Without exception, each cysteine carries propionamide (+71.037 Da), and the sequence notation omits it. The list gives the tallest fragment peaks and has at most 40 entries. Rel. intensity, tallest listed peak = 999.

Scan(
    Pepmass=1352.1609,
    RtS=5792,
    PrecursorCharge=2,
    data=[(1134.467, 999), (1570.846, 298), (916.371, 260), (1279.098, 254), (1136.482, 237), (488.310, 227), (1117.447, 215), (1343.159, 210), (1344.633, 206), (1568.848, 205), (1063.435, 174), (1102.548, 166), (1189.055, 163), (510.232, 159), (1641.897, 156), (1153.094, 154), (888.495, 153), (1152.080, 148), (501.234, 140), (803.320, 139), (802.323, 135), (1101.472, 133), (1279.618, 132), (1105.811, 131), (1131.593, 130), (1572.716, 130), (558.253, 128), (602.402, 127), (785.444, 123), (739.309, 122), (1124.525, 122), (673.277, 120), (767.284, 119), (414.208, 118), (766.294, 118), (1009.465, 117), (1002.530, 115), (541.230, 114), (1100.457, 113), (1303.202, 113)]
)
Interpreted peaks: 488.31 -> y4; 888.50 -> y8; 1002.53 -> y9 +N; 1131.59 -> y10 +E; 1568.85 -> y14; 501.23 -> b5; 558.25 -> b6 +G; 673.28 -> b7 +D; 802.32 -> b8 +E; 916.37 -> b10 +GG; 1063.44 -> b11 +F; 1134.47 -> b12 +A; 541.23 -> b6-NH3; 1117.45 -> b12-NH3; 1343.16 -> precursor-NH3²⁺; 803.32 -> b8 13C
Possible identities:
#1 DATNVGDEGGFAPNILENSEALELVK with an M+1 precursor, medium, 80%
#2 DATNVGDEGGFAPN(deam)ILENSEALELVK, very low, 5%
The 1 Da shift has two readings: isotope or deamidation.
From protein: Gamma-enolase (ENO2, P09104) | Residues: 203-228 | Protein's organism: Homo sapiens

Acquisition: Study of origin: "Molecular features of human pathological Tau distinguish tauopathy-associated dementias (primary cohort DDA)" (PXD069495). Sampled organism(s): Homo sapiens. Experimental condition: material: cerebral cortex; clinical group: Alzheimer disease; extract: sarkosyl-insoluble fraction. Proteins were cut into peptides with trypsin. Acquired on timsTOF Pro.